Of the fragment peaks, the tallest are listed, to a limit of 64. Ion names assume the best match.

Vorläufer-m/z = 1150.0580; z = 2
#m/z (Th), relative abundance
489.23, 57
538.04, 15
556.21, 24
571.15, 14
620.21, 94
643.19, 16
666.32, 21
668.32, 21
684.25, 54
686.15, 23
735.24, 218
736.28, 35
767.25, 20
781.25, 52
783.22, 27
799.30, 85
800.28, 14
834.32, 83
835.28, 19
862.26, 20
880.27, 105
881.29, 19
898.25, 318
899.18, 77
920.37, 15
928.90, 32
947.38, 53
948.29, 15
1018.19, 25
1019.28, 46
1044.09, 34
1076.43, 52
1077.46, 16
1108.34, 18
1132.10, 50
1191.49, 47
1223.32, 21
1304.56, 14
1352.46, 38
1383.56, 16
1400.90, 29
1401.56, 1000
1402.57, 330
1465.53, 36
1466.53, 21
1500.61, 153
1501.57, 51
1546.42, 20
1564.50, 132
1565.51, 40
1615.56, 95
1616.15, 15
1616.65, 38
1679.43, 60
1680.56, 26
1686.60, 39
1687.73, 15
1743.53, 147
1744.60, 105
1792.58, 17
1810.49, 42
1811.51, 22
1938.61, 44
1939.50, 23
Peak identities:
y4: 489.23
y5 +M: 620.21
y6 +D: 735.24
y7 +V: 834.32
y8 +L: 947.38
y9 +E: 1076.43
y10 +D: 1191.49
y12 +PL: 1401.56
y13 +V: 1500.61
y14 +D: 1615.56
y15 +A: 1686.60
y16 +G: 1743.53
y17++ +I: 928.90
y19++ +DD: 1044.09
b5: 556.21
b7 +GA: 684.25
b8 +D: 799.30
b9 +V: 898.25
b13: 1352.46
b14 +L: 1465.53
y12-H2O: 1383.56
b7-H2O: 666.32
b8-H2O: 781.25
b9-H2O: 880.27
y6 M+1: 736.28
b8 M+1: 800.28
y7 M+1: 835.28
b9-H2O M+1: 881.29
b9 M+1: 899.18
y8 M+1: 948.29
y9 M+1: 1077.46
y12 M+1: 1402.57
b14 M+1: 1466.53
y13 M+1: 1501.57
y15 M+1: 1687.73
y16 M+1: 1744.60
Sequence: LVDDIGADVPLDELVDMQADR
How sure: firm, 99%
PTMs: none
Bond coverage: 14 of 20
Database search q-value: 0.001
Protein's organism: Halobacterium salinarum
Observed mass: 2298.101 Da

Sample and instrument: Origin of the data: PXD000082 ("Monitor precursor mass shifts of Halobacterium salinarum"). Species listed for the study: Halobacterium salinarum and Homo sapiens. Conditions of this sample: strain: NRC-1; material: gas vesicle-depleted cell lysate; medium: complex Halobacterium medium with trace metals (CM+). Digestion of the proteins employed trypsin. Acquisition details: instrument LTQ Orbitrap, fragmentation CID. MS2 resolution: low (0.5 m/z tolerance).